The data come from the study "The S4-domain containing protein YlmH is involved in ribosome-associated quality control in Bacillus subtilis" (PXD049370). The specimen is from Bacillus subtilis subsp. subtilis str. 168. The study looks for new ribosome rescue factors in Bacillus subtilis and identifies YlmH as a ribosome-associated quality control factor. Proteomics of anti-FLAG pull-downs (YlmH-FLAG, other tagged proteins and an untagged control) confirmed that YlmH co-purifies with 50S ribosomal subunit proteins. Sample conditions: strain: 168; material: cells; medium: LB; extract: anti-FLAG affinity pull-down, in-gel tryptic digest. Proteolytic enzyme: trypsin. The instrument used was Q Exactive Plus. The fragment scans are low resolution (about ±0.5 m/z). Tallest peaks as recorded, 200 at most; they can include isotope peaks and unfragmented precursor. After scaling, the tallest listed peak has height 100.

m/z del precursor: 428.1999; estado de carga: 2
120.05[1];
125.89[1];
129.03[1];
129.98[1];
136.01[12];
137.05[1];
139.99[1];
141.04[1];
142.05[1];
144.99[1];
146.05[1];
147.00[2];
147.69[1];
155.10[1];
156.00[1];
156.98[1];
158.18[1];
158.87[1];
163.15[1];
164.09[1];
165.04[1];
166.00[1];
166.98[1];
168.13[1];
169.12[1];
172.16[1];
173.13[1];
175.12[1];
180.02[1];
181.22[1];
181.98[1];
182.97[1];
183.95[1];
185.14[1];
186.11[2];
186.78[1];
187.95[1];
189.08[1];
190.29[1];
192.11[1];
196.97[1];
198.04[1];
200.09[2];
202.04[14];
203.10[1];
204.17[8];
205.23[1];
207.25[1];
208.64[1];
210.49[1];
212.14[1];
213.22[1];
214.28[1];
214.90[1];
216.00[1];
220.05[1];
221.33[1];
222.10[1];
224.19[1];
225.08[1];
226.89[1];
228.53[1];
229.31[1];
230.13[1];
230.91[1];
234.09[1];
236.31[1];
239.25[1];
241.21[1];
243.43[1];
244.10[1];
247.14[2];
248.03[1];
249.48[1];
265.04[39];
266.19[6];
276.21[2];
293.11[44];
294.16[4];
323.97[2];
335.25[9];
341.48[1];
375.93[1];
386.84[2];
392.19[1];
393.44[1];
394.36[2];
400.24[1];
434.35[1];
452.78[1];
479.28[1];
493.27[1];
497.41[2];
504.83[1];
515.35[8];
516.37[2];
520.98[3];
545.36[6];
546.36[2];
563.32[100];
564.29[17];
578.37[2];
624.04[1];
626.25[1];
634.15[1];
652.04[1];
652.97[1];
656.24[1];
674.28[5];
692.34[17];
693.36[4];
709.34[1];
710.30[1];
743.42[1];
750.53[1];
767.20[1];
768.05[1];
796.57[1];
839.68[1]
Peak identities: y_1 147.00 | y_2 204.17 | a_2 265.04 | b_2 293.11 | y_3 335.25 | y_5-H2O 545.36 | y_5 563.32 | y_5 M+1 564.29 | y_6-H2O 674.28 | y_6 692.34 | y_6 M+1 693.36
Interpretation: YEEVMGK
Estimated probability: 0.99
Alternatives: none close
Modifications: none; Calculated monoisotopic mass: 854.3844 Da; Backbone bonds with an ion: 5 of 6; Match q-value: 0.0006; Protein's organism: Bacillus subtilis; Measured neutral mass: 854.385 Da